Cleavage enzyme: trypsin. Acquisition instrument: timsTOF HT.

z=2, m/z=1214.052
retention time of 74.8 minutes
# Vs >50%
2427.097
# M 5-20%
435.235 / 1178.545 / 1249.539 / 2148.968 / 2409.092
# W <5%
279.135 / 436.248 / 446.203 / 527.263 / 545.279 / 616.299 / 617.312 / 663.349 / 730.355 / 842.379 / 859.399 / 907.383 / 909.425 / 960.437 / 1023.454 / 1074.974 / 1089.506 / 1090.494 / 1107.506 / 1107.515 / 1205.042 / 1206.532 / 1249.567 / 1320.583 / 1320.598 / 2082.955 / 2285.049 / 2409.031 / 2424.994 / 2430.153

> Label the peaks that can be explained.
{"y2": 279.135, "y3": 435.235, "b5": 446.203, "b6-H2O": 527.263, "b6": 545.279, "y5": 663.349, "b8": 730.355, "b9-NH3": 842.379, "b9": 859.399, "y7": 909.425, "b10": 960.437, "y9": 1023.454, "b21++": 1074.974, "b11-H2O": 1089.506, "b11-NH3": 1090.494, "y20++": 1107.506, "b11": 1107.515, "b12": 1178.545, "prec-H2O++": 1205.042, "y11": 1249.539, "y12": 1320.583, "y19": 2082.955, "b21": 2148.968, "y21": 2285.049, "prec": 2427.097}

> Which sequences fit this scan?
- AAAMTVANETFAPEGGDMDIRPY, almost certain